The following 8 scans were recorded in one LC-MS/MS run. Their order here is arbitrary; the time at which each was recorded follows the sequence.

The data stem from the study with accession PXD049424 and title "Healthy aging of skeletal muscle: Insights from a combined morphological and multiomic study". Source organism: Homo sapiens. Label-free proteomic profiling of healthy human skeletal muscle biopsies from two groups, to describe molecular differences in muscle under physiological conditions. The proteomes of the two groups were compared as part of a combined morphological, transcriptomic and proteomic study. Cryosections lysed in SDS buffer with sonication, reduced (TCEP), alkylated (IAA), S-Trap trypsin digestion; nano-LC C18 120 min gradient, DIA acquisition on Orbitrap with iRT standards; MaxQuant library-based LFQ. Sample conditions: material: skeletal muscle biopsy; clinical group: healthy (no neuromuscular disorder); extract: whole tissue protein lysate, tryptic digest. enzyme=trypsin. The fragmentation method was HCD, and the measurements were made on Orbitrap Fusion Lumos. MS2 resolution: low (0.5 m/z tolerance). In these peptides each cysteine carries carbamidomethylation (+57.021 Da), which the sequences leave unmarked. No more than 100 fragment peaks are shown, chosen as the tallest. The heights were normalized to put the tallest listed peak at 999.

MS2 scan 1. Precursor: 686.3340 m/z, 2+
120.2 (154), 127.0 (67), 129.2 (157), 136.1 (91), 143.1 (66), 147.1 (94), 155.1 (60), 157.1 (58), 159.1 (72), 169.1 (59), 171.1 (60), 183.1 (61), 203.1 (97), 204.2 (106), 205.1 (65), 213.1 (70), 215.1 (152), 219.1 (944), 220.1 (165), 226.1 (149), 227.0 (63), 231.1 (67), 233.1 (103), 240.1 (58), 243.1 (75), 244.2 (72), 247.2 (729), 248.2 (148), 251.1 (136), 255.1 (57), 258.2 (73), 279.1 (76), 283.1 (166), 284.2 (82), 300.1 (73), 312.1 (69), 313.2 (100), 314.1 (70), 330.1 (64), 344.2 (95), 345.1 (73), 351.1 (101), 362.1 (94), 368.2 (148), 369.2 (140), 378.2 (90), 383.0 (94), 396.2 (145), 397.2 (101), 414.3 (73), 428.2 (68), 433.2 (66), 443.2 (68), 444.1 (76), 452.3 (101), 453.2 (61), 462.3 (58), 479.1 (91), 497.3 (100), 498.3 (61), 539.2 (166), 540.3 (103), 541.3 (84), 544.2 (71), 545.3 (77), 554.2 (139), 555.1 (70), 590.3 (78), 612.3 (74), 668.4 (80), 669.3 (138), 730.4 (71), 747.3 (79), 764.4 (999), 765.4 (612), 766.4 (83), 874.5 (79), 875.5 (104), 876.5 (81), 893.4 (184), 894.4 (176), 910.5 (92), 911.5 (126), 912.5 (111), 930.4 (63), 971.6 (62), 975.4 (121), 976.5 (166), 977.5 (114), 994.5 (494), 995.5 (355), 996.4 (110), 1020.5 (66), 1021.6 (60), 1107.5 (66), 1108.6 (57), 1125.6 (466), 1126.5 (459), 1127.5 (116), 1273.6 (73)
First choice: VFMTEPQSTFGK, 99%
Peaks accounted for: [(147.1, "y1"), (204.2, "y2"), (351.1, "y3"), (452.3, "y4"), (539.2, "y5"), (764.4, "y7"), (383.0, "y7++"), (893.4, "y8"), (994.5, "y9"), (1125.6, "y10"), (247.2, "b2"), (378.2, "b3"), (479.1, "b4"), (129.2, "y1-H2O"), (976.5, "y9-H2O"), (1107.5, "y10-H2O"), (590.3, "b5-H2O"), (219.1, "a2"), (120.2, "immonium F"), (765.4, "y7 isotope"), (995.5, "y9 isotope")]
Recorded at 40.9 min

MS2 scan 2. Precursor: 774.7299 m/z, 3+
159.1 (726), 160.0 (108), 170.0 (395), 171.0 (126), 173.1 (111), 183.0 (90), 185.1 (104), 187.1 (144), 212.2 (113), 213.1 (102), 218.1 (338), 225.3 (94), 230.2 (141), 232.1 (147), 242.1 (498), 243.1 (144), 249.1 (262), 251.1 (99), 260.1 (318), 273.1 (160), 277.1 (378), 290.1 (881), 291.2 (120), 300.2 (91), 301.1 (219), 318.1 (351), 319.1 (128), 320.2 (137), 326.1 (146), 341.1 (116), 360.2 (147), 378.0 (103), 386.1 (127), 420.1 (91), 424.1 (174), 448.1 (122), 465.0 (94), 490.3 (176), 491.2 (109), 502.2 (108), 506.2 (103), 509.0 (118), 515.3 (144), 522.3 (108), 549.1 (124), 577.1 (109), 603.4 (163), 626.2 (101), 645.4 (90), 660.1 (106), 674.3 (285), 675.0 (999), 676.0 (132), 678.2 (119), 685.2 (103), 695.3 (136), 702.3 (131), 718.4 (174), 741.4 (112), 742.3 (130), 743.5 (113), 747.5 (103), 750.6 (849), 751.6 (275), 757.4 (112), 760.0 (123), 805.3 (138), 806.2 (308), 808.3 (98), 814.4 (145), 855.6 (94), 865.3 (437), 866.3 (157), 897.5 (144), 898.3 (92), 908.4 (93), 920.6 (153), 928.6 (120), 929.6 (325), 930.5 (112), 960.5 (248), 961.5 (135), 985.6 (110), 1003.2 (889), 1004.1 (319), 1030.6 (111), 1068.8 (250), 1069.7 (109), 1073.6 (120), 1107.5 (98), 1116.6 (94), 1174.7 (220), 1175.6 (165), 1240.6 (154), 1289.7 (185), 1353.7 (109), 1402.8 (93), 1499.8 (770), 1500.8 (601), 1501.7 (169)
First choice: WMFETQPLDTINKDITEIK, 99%
Peaks accounted for: [(260.1, "y2"), (490.3, "y4"), (603.4, "y5"), (718.4, "y6"), (960.5, "y8"), (1073.6, "y9"), (1174.7, "y10"), (1289.7, "y11"), (645.4, "y11++"), (1402.8, "y12"), (702.3, "y12++"), (1499.8, "y13"), (750.6, "y13++"), (814.4, "y14++"), (865.3, "y15++"), (929.6, "y16++"), (1003.2, "y17++"), (1068.8, "y18++"), (318.1, "b2"), (695.3, "b5"), (242.1, "y2-H2O"), (805.3, "b6-H2O"), (290.1, "a2"), (159.1, "immonium W"), (961.5, "y8 isotope"), (1175.6, "y10 isotope"), (1500.8, "y13 isotope")]
Recorded at 75.8 min

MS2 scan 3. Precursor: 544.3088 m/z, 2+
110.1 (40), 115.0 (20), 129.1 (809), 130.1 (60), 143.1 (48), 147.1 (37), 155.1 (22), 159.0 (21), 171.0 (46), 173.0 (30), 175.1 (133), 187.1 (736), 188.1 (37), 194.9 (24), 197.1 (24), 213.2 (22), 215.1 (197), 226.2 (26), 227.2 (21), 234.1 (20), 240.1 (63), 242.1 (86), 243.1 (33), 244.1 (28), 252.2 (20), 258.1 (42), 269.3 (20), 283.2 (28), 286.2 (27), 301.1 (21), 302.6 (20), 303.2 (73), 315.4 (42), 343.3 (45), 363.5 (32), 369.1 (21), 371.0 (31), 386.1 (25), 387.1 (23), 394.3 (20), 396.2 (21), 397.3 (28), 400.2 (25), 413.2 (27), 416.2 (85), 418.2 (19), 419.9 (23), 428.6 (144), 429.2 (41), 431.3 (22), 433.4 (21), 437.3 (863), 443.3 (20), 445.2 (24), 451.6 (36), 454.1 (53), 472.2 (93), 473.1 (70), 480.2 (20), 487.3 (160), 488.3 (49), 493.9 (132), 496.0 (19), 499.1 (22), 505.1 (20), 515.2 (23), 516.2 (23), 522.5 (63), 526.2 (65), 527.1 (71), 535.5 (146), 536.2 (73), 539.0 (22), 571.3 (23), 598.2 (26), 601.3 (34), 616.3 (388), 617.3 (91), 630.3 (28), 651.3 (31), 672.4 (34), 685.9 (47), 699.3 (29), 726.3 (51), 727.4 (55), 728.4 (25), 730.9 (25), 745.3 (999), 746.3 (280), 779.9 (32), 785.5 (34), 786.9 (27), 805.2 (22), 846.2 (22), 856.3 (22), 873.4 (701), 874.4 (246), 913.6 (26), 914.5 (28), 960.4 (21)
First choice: TLKEEALQR, 99%
Peaks accounted for: [(175.1, "y1"), (303.2, "y2"), (416.2, "y3"), (487.3, "y4"), (616.3, "y5"), (745.3, "y6"), (873.4, "y7"), (437.3, "y7++"), (493.9, "y8++"), (215.1, "b2"), (472.2, "b4"), (601.3, "b5"), (672.4, "b6"), (785.5, "b7"), (727.4, "y6-H2O"), (197.1, "b2-H2O"), (187.1, "a2"), (535.5, "prec-H2O++"), (488.3, "y4 isotope"), (617.3, "y5 isotope"), (746.3, "y6 isotope"), (874.4, "y7 isotope")]
Recorded at 8.0 min

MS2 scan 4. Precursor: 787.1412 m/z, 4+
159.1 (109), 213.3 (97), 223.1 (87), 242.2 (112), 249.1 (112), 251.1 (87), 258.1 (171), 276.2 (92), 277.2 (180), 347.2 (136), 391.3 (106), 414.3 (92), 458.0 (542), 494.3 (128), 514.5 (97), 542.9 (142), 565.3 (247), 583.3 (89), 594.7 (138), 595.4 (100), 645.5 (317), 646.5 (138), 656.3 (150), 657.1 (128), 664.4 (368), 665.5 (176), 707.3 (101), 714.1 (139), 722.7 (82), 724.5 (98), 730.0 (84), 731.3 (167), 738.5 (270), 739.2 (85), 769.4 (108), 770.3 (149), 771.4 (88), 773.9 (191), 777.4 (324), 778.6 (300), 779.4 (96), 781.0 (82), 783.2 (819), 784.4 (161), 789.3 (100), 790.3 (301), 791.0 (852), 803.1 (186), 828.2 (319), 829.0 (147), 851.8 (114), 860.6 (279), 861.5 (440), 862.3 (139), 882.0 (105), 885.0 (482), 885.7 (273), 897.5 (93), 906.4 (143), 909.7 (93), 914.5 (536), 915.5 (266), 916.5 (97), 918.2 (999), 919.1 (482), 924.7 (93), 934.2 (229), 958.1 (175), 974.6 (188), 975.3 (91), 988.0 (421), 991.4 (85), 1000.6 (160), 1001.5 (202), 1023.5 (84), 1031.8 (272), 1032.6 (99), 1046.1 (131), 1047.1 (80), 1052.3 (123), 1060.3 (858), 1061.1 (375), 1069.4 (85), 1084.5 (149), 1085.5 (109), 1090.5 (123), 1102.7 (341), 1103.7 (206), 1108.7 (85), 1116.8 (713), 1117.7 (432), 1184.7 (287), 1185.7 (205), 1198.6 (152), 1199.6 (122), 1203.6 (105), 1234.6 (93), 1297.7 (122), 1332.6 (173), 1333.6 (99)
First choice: RLRPEEMFETWEDDLNGIHIVAFAEK, 99%
Peaks accounted for: [(276.2, "y2"), (347.2, "y3"), (494.3, "y4"), (565.3, "y5"), (664.4, "y6"), (777.4, "y7"), (914.5, "y8"), (458.0, "y8++"), (1084.5, "y10"), (542.9, "y10++"), (1198.6, "y11"), (714.1, "y13++"), (391.3, "b6++"), (645.5, "b10++"), (738.5, "b11++"), (803.1, "b12++"), (860.6, "b13++"), (918.2, "b14++"), (974.6, "b15++"), (1031.8, "b16++"), (1060.3, "b17++"), (1116.8, "b18++"), (828.2, "b20+++"), (861.5, "b21+++"), (885.0, "b22+++"), (258.1, "y2-H2O"), (897.5, "y8-NH3"), (242.2, "a2"), (159.1, "immonium W"), (665.5, "y6 isotope"), (915.5, "y8 isotope"), (1085.5, "y10 isotope"), (1199.6, "y11 isotope")]
Recorded at 83.5 min

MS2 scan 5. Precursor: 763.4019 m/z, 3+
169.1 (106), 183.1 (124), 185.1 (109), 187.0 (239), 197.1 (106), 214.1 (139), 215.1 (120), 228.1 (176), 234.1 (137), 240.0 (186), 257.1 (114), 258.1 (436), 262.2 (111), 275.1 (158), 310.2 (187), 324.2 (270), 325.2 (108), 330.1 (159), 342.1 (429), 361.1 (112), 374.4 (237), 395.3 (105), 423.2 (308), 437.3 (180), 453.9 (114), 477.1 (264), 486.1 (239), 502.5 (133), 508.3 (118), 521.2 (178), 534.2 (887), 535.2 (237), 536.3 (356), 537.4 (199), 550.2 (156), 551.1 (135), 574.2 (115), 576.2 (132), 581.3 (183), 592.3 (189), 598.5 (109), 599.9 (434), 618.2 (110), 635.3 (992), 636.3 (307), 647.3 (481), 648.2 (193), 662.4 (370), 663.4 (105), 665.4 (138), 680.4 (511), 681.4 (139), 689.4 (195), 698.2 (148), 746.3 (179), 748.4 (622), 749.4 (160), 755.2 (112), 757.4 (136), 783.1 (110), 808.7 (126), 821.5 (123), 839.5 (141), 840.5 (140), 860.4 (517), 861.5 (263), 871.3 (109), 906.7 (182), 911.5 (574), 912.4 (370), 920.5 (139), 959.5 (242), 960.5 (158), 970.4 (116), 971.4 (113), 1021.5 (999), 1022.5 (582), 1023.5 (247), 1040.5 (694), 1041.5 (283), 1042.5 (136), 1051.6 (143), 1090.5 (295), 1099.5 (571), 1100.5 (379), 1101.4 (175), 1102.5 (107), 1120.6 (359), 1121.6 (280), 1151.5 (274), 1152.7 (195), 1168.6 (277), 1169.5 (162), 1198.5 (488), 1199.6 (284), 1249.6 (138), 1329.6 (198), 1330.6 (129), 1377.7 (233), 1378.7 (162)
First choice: VPLILGSPEDVQEYLTCVQK, 98%
Peaks accounted for: [(275.1, "y2"), (374.4, "y3"), (534.2, "y4"), (635.3, "y5"), (748.4, "y6"), (911.5, "y7"), (1040.5, "y8"), (1168.6, "y9"), (197.1, "b2"), (310.2, "b3"), (423.2, "b4"), (536.3, "b5"), (680.4, "b7"), (1021.5, "b10"), (1120.6, "b11"), (1377.7, "b13"), (689.4, "b13++"), (257.1, "y2-H2O"), (258.1, "y2-NH3"), (618.2, "y5-NH3"), (1151.5, "y9-NH3"), (662.4, "b7-H2O"), (502.5, "b10-H2O++"), (169.1, "a2"), (395.3, "a4"), (757.4, "prec-H2O+++"), (535.2, "y4 isotope"), (636.3, "y5 isotope"), (663.4, "b7-H2O isotope"), (681.4, "b7 isotope"), (749.4, "y6 isotope"), (912.4, "y7 isotope"), (1022.5, "b10 isotope"), (1041.5, "y8 isotope"), (1121.6, "b11 isotope"), (1152.7, "y9-NH3 isotope"), (1169.5, "y9 isotope"), (1378.7, "b13 isotope")]
Recorded at 85.7 min

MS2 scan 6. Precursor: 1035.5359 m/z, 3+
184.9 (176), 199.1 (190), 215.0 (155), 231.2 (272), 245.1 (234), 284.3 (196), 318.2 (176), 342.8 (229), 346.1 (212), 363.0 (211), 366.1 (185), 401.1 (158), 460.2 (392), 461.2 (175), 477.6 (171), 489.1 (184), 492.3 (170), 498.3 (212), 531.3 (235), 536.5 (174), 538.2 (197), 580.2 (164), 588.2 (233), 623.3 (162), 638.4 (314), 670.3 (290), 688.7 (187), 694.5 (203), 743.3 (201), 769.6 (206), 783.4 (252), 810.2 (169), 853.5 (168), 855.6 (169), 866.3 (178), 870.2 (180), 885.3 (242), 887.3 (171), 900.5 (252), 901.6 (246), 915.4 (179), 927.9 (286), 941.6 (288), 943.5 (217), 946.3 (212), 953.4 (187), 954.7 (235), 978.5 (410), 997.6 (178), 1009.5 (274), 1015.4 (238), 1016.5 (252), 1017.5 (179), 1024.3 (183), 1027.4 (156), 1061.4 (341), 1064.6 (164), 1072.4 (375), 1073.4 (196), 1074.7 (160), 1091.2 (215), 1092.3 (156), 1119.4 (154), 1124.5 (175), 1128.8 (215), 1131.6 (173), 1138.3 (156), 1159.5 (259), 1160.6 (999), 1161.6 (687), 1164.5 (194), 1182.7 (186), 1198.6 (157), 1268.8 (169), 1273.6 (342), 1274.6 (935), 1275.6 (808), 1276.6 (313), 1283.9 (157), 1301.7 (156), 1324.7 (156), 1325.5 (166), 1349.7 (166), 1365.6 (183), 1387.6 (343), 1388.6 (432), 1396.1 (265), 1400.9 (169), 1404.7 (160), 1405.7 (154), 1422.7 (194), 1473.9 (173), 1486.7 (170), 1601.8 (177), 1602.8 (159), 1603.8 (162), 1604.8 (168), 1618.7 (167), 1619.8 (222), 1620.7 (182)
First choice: KVLETVFDEVIMVDVLDSGDSAHLTLMK, 99%
Peaks accounted for: [(492.3, "y4"), (900.5, "y8"), (1015.4, "y9"), (1072.4, "y10"), (1159.5, "y11"), (1274.6, "y12"), (1387.6, "y13"), (1486.7, "y14"), (1601.8, "y15"), (670.3, "b6"), (1061.4, "b9"), (531.3, "b9++"), (1160.6, "b10"), (1273.6, "b11"), (1404.7, "b12"), (1618.7, "b14"), (810.2, "b14++"), (997.6, "y9-H2O"), (915.4, "b8-NH3"), (1073.4, "y10 isotope"), (1161.6, "b10 isotope"), (1275.6, "y12 isotope"), (1405.7, "b12 isotope"), (1602.8, "y15 isotope")]
Recorded at 96.9 min

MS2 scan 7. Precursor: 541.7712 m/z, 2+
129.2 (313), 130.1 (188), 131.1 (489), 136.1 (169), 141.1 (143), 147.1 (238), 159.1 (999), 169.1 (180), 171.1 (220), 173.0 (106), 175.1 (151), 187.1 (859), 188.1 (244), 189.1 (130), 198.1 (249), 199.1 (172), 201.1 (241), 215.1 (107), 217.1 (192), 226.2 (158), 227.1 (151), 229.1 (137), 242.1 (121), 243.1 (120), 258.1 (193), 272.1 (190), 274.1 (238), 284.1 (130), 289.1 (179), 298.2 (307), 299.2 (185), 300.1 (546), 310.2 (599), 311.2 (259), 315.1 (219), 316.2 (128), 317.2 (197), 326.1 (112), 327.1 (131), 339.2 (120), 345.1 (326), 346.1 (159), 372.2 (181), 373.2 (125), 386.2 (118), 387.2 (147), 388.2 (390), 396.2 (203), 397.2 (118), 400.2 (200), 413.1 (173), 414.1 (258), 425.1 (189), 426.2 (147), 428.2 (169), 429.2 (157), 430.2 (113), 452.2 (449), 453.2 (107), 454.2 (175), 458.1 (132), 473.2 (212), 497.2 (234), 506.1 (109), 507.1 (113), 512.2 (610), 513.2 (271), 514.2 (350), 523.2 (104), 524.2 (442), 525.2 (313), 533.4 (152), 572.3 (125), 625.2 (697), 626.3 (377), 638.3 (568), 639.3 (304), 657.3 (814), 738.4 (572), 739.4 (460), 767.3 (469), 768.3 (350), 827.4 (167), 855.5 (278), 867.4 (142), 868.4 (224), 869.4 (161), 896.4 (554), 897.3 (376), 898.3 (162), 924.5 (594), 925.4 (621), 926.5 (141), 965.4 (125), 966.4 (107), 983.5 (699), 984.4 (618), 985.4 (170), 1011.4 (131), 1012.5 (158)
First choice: ASGEIISDYK, 99%
Peaks accounted for: [(147.1, "y1"), (310.2, "y2"), (425.1, "y3"), (512.2, "y4"), (625.2, "y5"), (738.4, "y6"), (867.4, "y7"), (924.5, "y8"), (1011.4, "y9"), (159.1, "b2"), (345.1, "b4"), (129.2, "y1-H2O"), (141.1, "b2-H2O"), (198.1, "b3-H2O"), (327.1, "b4-H2O"), (131.1, "a2"), (317.2, "a4"), (136.1, "immonium Y"), (513.2, "y4 isotope"), (626.3, "y5 isotope")]
Recorded at 22.7 min

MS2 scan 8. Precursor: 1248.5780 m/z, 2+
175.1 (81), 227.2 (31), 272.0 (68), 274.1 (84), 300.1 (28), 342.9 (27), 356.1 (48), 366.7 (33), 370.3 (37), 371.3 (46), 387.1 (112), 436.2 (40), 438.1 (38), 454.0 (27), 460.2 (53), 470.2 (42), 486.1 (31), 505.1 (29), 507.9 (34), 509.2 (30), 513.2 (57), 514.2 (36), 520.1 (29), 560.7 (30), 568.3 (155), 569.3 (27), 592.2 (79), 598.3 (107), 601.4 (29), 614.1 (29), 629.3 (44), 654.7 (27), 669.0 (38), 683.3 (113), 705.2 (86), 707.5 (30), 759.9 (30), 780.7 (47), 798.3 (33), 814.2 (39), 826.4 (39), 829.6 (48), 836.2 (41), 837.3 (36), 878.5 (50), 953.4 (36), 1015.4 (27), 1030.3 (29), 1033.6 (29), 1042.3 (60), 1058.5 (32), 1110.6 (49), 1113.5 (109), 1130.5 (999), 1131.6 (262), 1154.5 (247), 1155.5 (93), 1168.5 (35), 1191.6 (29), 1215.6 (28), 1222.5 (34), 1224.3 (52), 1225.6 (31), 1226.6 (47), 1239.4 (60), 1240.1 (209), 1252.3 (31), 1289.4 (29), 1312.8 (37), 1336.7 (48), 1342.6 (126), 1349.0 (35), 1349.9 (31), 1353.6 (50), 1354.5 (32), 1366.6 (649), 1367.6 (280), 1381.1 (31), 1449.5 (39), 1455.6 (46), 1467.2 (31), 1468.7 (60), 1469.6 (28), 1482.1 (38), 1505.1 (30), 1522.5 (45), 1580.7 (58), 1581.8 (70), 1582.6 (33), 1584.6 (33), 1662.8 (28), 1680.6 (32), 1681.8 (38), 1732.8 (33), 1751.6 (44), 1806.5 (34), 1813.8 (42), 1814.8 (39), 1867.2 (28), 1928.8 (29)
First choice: RDDLEMAALDPDLENDDFFVR, 99%
Peaks accounted for: [(175.1, "y1"), (274.1, "y2"), (568.3, "y4"), (683.3, "y5"), (798.3, "y6"), (1154.5, "y9"), (1366.6, "y11"), (272.0, "b2"), (387.1, "b3"), (629.3, "b5"), (1015.4, "b9"), (1130.5, "b10"), (1342.6, "b12"), (1455.6, "b13"), (1584.6, "b14"), (1813.8, "b16"), (1928.8, "b17"), (1681.8, "b15-NH3"), (569.3, "y4 isotope"), (1131.6, "b10 isotope"), (1155.5, "y9 isotope"), (1367.6, "y11 isotope"), (1814.8, "b16 isotope")]
Recorded at 80.4 min